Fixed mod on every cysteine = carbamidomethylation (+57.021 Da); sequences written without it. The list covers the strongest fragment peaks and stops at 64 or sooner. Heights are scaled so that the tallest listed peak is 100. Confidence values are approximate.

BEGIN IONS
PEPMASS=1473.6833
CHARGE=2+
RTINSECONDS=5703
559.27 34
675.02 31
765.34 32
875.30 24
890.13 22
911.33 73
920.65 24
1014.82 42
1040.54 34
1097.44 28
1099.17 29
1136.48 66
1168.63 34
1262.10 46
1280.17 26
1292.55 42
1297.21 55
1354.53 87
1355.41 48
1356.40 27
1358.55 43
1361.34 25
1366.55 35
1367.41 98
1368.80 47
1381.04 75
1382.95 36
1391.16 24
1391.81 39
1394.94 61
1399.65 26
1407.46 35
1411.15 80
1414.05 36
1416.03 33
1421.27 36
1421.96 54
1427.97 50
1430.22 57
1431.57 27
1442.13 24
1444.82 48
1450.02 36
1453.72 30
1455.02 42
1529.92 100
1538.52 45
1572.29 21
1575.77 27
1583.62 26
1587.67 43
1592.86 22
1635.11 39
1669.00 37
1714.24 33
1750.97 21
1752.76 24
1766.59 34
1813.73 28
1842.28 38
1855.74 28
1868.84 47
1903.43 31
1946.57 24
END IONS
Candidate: ALYDETGITDDDALVGEAADNLQAYFR (0.90)
Explained intensity: 15% | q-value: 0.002 | Residues whose order the peaks leave open: A1-G7, I8-D11, D12-L14, G16-E17, A19-D20, N21-R27
Ion assignments:
ion	m/z
y12	1354.53
y7	911.33
y12 isotope	1355.41
y10	1168.63
y13	1453.72
y20++	1099.17
y9	1097.44
y16	1752.76
b15	1592.86

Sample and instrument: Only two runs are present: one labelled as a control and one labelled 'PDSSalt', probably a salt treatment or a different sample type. The digest was prepared with trypsin. Peptide fragmentation: CID. Expect fragment mass errors of up to 0.5 m/z.